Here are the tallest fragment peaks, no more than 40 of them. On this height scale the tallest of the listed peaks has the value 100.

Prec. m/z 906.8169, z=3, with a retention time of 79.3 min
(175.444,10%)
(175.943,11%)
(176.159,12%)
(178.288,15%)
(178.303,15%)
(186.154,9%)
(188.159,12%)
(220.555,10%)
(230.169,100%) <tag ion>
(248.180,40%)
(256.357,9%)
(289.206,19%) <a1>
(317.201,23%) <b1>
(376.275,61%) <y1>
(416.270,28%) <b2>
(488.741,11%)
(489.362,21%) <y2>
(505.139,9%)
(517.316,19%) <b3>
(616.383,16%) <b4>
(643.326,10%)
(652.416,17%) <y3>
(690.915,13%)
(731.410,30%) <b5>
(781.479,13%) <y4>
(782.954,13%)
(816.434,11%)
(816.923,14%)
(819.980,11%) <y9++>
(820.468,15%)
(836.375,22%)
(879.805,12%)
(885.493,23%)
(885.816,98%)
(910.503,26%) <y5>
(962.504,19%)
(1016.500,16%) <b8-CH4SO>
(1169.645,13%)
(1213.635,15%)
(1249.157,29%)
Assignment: (+229.16)-SVTVDSM(+15.99)DEEK(+229.16)IEEYLK(+229.16)
Reliability: confident, 99%
Chemical formula: C110[13C]12H199N22[15N]3O41S; Explained intensity: 46%; Backbone bonds with an ion: 11 of 16; Observed mass: 2717.429 Da

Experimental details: Organisms in this study: Homo sapiens and Mus musculus. Experimental condition: method: TMT isobaric labelling, high pH reversed-phase fractionation, nanoLC-MS/MS DDA; fraction: fraction 10. The digest was prepared with trypsin. Fragmentation type: HCD.